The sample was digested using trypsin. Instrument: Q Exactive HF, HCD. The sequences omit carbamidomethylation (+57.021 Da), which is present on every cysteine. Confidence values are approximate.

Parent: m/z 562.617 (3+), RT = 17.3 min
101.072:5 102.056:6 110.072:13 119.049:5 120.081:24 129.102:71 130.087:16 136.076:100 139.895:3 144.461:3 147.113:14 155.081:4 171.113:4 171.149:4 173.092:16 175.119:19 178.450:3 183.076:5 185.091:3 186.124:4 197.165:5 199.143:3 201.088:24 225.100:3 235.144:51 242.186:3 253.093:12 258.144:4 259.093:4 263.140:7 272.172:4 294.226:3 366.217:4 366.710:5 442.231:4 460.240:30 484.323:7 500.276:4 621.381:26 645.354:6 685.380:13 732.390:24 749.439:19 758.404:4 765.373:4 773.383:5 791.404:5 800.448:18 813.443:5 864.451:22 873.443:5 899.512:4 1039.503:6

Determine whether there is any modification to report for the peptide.
No.

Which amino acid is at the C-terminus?
Lysine, written K.

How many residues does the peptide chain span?
The peptide has 15 residues.

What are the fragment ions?
y1 +K = 147.113; y4 +PSE = 460.240; y6 +GK = 645.354; y7 +S = 732.390; y10 +GSY = 1039.503; b2 +KI = 242.186; b4 +EE = 500.276; b7 +FGS = 791.404; y1-H2O = 129.102; y1-NH3 = 130.087; y2-H2O = 258.144; y3-H2O++ = 173.092; y4-H2O = 442.231; b7-H2O = 773.383; imm. E = 102.056; imm. F = 120.081; imm. Y = 136.076

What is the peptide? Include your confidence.
KIEEFGSYSGKPSEK (prob. 0.99)

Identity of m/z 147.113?
mz=147.113; ion=y1; description=the last residue (K), charge 1+

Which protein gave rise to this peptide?
Peptidyl-prolyl cis-trans isomerase (PTTT1_LOCUS1991, A0A8J9SMB7), residues 76 to 90.